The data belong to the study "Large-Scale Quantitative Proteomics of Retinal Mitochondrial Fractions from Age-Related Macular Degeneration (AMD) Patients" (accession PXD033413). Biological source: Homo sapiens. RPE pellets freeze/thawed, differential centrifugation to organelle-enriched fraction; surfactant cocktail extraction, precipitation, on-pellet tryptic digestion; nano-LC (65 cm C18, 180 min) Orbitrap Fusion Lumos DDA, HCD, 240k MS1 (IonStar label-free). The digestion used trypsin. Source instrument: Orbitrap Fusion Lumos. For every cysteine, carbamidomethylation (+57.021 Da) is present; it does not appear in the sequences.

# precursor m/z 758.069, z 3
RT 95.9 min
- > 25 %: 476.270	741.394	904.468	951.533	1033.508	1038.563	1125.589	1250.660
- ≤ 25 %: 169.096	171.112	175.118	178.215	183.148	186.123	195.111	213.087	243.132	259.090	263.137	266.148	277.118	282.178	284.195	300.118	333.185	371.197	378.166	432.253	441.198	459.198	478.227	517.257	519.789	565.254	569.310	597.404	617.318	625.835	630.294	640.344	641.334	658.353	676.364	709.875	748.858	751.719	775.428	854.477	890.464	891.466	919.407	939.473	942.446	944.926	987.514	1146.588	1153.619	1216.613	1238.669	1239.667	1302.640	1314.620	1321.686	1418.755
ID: not identified
Neutral mass: 2271.185 Da